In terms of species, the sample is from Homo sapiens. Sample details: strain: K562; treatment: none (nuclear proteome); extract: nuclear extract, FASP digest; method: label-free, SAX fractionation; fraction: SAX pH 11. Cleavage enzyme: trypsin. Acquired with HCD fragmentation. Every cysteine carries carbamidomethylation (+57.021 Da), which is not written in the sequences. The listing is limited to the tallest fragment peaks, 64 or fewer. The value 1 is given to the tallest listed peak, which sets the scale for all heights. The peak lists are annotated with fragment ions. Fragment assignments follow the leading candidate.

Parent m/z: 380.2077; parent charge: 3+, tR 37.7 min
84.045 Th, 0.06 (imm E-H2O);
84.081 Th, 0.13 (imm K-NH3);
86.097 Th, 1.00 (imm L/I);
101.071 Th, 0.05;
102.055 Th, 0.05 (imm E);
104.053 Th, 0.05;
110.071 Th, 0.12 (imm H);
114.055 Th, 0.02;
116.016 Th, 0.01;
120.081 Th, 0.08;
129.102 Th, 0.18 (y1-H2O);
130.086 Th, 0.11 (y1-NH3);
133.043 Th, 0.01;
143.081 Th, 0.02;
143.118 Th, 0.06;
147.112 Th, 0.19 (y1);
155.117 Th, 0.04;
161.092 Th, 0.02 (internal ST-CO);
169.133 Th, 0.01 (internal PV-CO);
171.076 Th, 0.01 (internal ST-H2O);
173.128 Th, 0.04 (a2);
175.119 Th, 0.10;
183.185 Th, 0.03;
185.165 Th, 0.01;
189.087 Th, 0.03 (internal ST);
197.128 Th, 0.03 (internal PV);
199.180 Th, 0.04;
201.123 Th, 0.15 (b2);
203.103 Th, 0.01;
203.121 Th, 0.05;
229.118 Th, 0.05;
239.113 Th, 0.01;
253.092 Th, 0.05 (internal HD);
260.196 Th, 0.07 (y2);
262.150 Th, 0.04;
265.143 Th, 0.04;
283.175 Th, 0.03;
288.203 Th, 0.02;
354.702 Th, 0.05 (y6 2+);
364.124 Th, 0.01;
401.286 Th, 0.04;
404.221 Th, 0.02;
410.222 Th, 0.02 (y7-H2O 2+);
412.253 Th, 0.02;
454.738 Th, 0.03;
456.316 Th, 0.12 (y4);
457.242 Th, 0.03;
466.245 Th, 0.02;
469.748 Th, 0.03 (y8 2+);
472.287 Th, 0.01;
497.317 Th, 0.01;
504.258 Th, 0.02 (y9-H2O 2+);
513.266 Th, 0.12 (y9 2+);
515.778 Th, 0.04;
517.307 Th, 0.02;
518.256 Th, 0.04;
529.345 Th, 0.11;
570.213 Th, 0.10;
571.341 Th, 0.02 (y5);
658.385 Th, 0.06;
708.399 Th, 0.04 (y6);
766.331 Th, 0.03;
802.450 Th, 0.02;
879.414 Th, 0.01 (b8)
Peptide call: ISTEHDPVLK
Posterior probability: 0.99
Alternative assignments: -
Modified residues: none; Elemental formula: C50H83N13O17; Calculated mass: 1137.6030 Da; Precursor mass error: -1.5 ppm; Share of listed intensity explained: 66%; Protein match: Enhancer of polycomb homolog 2 (EPC2, Q52LR7); Protein positions: 465-474; Species: Homo sapiens